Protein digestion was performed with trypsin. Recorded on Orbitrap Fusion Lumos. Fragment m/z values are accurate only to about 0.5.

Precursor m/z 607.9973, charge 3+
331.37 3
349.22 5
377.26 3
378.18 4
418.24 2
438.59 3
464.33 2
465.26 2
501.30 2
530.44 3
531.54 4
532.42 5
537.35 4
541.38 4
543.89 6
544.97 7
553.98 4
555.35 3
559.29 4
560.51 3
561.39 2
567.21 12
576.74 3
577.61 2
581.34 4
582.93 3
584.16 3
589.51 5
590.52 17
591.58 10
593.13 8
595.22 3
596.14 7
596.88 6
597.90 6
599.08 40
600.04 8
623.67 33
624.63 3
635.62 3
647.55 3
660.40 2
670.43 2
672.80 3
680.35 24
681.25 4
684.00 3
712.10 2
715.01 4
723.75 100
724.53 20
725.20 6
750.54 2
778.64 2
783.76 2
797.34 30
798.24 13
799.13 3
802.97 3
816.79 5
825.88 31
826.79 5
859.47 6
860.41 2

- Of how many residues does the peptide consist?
  The peptide has 18 residues.

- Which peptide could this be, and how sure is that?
  1. DGGFSILADYIGALGKPK [almost certain]

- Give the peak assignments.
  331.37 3 ?
349.22 5 ?
377.26 3 b4
378.18 4 ?
418.24 2 ?
438.59 3 ?
464.33 2 ?
465.26 2 ?
501.30 2 ?
530.44 3 ?
531.54 4 ?
532.42 5 ?
537.35 4 ?
541.38 4 ?
543.89 6 ?
544.97 7 ?
553.98 4 ?
555.35 3 ?
559.29 4 ?
560.51 3 ?
561.39 2 ?
567.21 12 y11++
576.74 3 ?
577.61 2 ?
581.34 4 ?
582.93 3 ?
584.16 3 ?
589.51 5 ?
590.52 17 ?
591.58 10 ?
593.13 8 ?
595.22 3 ?
596.14 7 ?
596.88 6 ?
597.90 6 ?
599.08 40 ?
600.04 8 ?
623.67 33 y12++
624.63 3 ?
635.62 3 ?
647.55 3 ?
660.40 2 ?
670.43 2 y7
672.80 3 ?
680.35 24 y13++
681.25 4 ?
684.00 3 ?
712.10 2 ?
715.01 4 ?
723.75 100 y14++
724.53 20 ?
725.20 6 ?
750.54 2 ?
778.64 2 ?
783.76 2 ?
797.34 30 y15++
798.24 13 ?
799.13 3 ?
802.97 3 ?
816.79 5 ?
825.88 31 y16++
826.79 5 ?
859.47 6 ?
860.41 2 ?

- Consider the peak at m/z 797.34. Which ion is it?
  Peak m/z 797.34 -> y15++: the last 15 residues (FSILADYIGALGKPK), charge 2+.

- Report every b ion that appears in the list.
  b4.

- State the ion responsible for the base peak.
  m/z 723.75 is assigned as y14++, that is, the last 14 residues (SILADYIGALGKPK), charge 2+.

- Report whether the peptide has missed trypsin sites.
  None.